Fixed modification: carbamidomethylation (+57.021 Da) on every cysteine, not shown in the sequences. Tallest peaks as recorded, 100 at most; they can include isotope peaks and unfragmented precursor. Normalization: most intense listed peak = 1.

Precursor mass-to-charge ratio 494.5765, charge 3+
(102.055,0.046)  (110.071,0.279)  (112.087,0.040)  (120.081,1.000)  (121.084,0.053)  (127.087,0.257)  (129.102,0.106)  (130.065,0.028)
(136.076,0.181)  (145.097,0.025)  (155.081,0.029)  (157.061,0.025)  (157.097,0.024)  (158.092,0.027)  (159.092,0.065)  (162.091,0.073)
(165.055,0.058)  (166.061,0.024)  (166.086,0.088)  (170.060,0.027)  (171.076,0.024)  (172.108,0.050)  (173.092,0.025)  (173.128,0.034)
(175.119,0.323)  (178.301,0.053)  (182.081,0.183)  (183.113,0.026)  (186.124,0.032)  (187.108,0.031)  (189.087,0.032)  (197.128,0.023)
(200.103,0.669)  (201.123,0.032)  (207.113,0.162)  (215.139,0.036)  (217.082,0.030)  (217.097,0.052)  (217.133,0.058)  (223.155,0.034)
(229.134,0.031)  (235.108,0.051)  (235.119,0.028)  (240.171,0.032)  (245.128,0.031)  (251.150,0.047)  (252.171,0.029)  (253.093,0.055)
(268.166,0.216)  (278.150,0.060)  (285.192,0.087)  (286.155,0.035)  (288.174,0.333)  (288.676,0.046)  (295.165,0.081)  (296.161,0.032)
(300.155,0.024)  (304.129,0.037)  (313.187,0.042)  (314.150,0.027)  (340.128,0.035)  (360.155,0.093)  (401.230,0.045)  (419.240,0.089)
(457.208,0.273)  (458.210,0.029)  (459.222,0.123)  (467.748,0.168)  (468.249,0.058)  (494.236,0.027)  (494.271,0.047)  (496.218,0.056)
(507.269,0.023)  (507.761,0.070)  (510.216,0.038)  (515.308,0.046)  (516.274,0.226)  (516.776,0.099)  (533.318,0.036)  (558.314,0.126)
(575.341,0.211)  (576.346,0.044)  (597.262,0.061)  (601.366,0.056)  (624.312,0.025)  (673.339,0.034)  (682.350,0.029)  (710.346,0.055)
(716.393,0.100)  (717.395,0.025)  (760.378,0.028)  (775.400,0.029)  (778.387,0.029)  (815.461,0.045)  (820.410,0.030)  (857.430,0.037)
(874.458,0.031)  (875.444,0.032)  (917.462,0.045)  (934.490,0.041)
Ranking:
  FSSEPPFDPFRR, probability 0.99
PTMs: none
Precursor mass error: -1.5 ppm
Explained intensity: 46%
Backbone bonds with an ion: 5 of 11
Protein: K Homology domain-containing protein (O3P69_020078, A0AAW0TJN1)
Location: 440-451
Stretches of unproven order: F1-S2, S3-E4, P6-D8, P9-R11
Fragment matches: 102.055 imm E, 112.087 imm R-NH3, 120.081 imm F, 121.084 imm F M+1, 158.092 y1-NH3, 175.119 y1, 207.113 a2, 217.097 b2-H2O, 235.108 b2, 288.174 y4²⁺, 288.676 y4²⁺ M+1, 304.129 b3-H2O, 360.155 internal-PFD, 401.230 internal-PFR, 457.208 internal-PPFD, 458.210 internal-PPFD M+1, 467.748 y7²⁺, 468.249 y7²⁺ M+1, 507.269 y8-H2O²⁺, 507.761 y8-NH3²⁺, 516.274 y8²⁺, 516.776 y8²⁺ M+1, 558.314 y4-NH3, 575.341 y4, 576.346 y4 M+1, 624.312 y10²⁺, 673.339 y5-NH3, 760.378 internal-PFDPFR, 820.410 y6-NH3, 917.462 y7-NH3, 934.490 y7

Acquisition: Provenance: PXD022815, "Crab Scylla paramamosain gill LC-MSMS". The sample was taken from Scylla paramamosain. Proteolytic enzyme: trypsin. Data were collected with HCD fragmentation on Orbitrap Fusion Lumos.